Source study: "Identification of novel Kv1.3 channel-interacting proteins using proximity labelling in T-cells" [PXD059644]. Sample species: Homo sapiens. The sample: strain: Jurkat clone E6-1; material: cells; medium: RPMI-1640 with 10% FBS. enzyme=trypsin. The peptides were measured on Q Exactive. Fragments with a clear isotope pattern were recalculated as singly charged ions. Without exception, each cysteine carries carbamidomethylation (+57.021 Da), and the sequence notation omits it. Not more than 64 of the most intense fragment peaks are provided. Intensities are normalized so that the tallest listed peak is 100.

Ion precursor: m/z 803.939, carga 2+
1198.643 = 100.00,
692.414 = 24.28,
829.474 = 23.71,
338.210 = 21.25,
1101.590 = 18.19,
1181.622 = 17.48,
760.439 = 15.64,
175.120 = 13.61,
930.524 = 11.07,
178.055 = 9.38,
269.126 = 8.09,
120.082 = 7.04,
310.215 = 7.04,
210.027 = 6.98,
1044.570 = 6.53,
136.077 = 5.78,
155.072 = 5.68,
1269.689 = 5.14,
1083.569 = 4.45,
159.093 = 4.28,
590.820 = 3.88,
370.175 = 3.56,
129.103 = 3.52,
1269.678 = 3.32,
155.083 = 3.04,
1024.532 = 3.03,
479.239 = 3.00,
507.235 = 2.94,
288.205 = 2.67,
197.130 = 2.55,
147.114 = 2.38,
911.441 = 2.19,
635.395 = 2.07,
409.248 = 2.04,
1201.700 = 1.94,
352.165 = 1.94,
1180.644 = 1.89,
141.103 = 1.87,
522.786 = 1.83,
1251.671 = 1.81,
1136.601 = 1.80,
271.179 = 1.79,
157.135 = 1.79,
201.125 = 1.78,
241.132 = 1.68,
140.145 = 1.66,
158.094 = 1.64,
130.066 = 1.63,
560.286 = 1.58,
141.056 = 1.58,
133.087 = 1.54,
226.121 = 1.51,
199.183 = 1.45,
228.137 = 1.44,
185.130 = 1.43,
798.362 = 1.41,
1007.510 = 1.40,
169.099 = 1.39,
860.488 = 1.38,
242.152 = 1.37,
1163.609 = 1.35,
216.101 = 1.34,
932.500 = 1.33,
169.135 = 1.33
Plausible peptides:
1. (-17.03)-QLLAPGNTHGSFLIR (high)
Modified residues: cyclisation to pyroglutamate on the N-terminus
Monoisotopic mass: 1605.8627 Da
Share of listed intensity explained: 76%
Cleavages seen: 10 of 14
Source protein: Tyrosine-protein kinase Lck (LCK, P06239)
Taxon: Homo sapiens
Observed mass: 1605.863 Da
Peak annotations:
- immonium F, 120.082
- AP-CO internal, 141.103
- PG internal, 155.083
- LA-CO internal, 157.135
- y1-NH3, 158.094
- AP internal, 169.099
- y1, 175.120
- LA internal, 185.130
- a2, 197.130
- NT internal, 216.101
- APG internal, 226.121
- PGN internal, 269.126
- y2-NH3, 271.179
- y2, 288.205
- a3, 310.215
- b3, 338.210
- PGNT internal, 370.175
- b4, 409.248
- PGNTH internal, 507.235
- y9²⁺, 522.786
- y11-H2O²⁺, 590.820
- y5, 635.395
- y6, 692.414
- y7, 829.474
- y8, 930.524
- y9, 1044.570
- y10-H2O, 1083.569
- y10, 1101.590
- y11-NH3, 1181.622
- y11, 1198.643
- y12-H2O, 1251.671
- y12, 1269.678